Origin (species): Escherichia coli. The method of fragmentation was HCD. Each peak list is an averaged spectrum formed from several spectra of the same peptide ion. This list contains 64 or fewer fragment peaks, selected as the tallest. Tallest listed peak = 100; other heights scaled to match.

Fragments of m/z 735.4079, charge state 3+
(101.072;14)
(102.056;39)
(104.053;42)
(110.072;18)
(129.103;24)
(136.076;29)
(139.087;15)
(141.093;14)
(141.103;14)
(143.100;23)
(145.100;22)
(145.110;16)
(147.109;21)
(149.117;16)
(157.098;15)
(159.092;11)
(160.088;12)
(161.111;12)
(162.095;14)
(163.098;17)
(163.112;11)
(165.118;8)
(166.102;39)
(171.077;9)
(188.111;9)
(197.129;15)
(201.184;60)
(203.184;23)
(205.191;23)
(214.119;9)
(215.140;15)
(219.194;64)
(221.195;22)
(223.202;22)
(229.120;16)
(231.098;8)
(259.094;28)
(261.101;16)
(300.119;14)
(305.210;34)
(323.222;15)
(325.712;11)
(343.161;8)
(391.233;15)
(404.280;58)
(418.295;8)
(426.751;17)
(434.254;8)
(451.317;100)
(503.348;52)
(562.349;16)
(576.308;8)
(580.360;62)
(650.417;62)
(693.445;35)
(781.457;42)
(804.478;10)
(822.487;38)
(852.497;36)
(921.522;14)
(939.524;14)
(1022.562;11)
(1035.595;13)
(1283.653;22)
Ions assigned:
102.056 → imm. E
104.053 → imm. M
129.103 → internal-GV-CO
157.098 → internal-GV
214.119 → internal-GGV
229.120 → internal-VE
231.098 → internal-TE
305.210 → intact tag
343.161 → internal-EGGV
404.280 → b1
451.317 → y1
503.348 → b2
562.349 → y2-H2O
580.360 → y2
650.417 → b3
693.445 → y3
781.457 → b4
804.478 → y4-H2O
822.487 → y4
852.497 → b5
939.524 → b6
1022.562 → b7-H2O
1035.595 → y7
1283.653 → b10
Top hit: [iTRAQ8plex]-VVFMASTEGGVEIEK[iTRAQ8plex] 0.99
Formula: C84[13C]14H162N22[15N]2O30S | Calculated mass: 2203.2020 Da | Matched intensity: 51% | Bonds covered: 12 of 14 | Protein: Succinate--CoA ligase [ADP-forming] subunit beta (sucC, P0A836) | Residues: 121-135 | Species: Escherichia coli